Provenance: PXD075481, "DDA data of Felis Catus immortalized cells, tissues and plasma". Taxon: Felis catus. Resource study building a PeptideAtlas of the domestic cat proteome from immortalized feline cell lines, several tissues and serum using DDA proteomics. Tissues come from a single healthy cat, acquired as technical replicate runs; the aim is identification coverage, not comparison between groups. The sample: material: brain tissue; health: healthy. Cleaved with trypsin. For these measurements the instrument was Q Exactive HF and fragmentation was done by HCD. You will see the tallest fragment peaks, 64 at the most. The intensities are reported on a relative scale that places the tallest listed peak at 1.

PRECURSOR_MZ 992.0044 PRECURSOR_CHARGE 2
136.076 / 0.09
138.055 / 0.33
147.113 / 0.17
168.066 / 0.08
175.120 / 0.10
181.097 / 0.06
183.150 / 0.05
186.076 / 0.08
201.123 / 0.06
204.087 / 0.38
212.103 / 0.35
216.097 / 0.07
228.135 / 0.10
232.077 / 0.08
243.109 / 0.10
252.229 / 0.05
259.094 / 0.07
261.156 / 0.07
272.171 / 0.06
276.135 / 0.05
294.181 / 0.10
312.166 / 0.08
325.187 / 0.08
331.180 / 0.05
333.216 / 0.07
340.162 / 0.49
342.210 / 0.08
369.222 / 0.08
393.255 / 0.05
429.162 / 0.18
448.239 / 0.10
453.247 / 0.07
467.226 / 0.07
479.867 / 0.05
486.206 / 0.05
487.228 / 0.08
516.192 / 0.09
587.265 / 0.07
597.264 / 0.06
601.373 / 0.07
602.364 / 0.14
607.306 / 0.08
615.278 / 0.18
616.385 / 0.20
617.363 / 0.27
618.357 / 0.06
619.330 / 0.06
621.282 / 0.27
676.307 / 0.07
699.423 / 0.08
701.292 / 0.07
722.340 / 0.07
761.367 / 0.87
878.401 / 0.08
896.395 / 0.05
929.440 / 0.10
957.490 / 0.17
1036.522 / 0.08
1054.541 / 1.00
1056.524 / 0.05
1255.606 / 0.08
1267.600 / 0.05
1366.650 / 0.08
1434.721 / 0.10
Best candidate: IPNQFQSNPPVPTDDSVK
Conf.: 99%
Mods: none
Elemental formula: C87H135N23O30
Error: +9.9 ppm
Intensity explained: 46%
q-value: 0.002
Organism: Felis catus
Measured neutral mass: 1981.994 Da
Residues whose order the peaks leave open: I1-N3, F5-Q6, S7-N8, P10-V11, P12-D14, S16-V17
Fragment matches:
136.076 / 0.09 ?
138.055 / 0.33 ?
147.113 / 0.17 y1
168.066 / 0.08 ?
175.120 / 0.10 ?
181.097 / 0.06 ?
183.150 / 0.05 a2
186.076 / 0.08 ?
201.123 / 0.06 ?
204.087 / 0.38 ?
212.103 / 0.35 ?
216.097 / 0.07 ?
228.135 / 0.10 ?
232.077 / 0.08 ?
243.109 / 0.10 ?
252.229 / 0.05 ?
259.094 / 0.07 ?
261.156 / 0.07 ?
272.171 / 0.06 ?
276.135 / 0.05 ?
294.181 / 0.10 internal PPV
312.166 / 0.08 ?
325.187 / 0.08 b3
331.180 / 0.05 ?
333.216 / 0.07 y3
340.162 / 0.49 internal PNQ
342.210 / 0.08 ?
369.222 / 0.08 ?
393.255 / 0.05 ?
429.162 / 0.18 internal PTDD
448.239 / 0.10 y4
453.247 / 0.07 b4
467.226 / 0.07 ?
479.867 / 0.05 ?
486.206 / 0.05 ?
487.228 / 0.08 internal PNQF
516.192 / 0.09 internal PTDDS
587.265 / 0.07 ?
597.264 / 0.06 ?
601.373 / 0.07 ?
602.364 / 0.14 ?
607.306 / 0.08 internal PPVPTD
615.278 / 0.18 ?
616.385 / 0.20 ?
617.363 / 0.27 ?
618.357 / 0.06 ?
619.330 / 0.06 ?
621.282 / 0.27 ?
676.307 / 0.07 ?
699.423 / 0.08 ?
701.292 / 0.07 ?
722.340 / 0.07 ?
761.367 / 0.87 y7
878.401 / 0.08 ?
896.395 / 0.05 ?
929.440 / 0.10 b8
957.490 / 0.17 y9
1036.522 / 0.08 y10-18
1054.541 / 1.00 y10
1056.524 / 0.05 ?
1255.606 / 0.08 y12
1267.600 / 0.05 ?
1366.650 / 0.08 y13-17
1434.721 / 0.10 ?